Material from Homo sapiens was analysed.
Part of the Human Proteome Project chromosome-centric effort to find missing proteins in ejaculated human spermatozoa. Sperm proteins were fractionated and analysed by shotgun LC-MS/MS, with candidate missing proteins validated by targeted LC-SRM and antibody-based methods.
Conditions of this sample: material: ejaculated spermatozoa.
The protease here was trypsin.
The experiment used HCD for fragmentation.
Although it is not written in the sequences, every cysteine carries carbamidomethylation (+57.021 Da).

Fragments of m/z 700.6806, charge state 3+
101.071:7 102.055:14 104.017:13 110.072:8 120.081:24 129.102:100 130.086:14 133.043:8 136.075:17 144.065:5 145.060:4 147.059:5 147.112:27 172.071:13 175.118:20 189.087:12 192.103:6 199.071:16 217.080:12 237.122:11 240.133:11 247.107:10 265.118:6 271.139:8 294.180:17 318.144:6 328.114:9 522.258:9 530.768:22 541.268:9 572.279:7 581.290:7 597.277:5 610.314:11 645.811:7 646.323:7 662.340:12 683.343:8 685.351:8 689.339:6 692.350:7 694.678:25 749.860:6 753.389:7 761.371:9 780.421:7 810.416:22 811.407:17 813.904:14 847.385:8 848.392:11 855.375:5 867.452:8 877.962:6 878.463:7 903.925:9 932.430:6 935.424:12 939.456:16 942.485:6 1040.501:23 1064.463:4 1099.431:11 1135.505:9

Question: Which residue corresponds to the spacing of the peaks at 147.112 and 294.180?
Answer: Here the gap is 147.068, a match for phenylalanine (F) with its residue mass of 147.068.

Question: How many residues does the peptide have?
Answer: Its length is 18 residues.

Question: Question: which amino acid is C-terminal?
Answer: Lysine (K)

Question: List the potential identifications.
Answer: DTEKKDQSKTEGSVCLFK [99%]

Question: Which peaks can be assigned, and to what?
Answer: 101.071 -> imm Q | 102.055 -> imm E | 120.081 -> imm F | 129.102 -> y1-18 | 130.086 -> y1-17 | 133.043 -> imm C(cam) | 145.060 -> internal GS | 147.112 -> y1 | 189.087 -> a2 | 199.071 -> b2-18 | 217.080 -> b2 | 294.180 -> y2 | 328.114 -> b3-18 | 522.258 -> b9-17^2+ | 530.768 -> b9^2+ | 572.279 -> b10-18^2+ | 581.290 -> b10^2+ | 645.811 -> b11^2+ | 662.340 -> y17^3+ | 683.343 -> y12-18^2+ | 692.350 -> y12^2+ | 694.678 -> p-18^3+ | 749.860 -> y13^2+ | 753.389 -> y6 | 810.416 -> y7 | 813.904 -> y14^2+ | 847.385 -> b15^2+ | 877.962 -> y15^2+ | 878.463 -> y15^2+ isotope | 903.925 -> b16^2+ | 932.430 -> b8 | 939.456 -> y8 | 942.485 -> y16^2+ | 1040.501 -> y9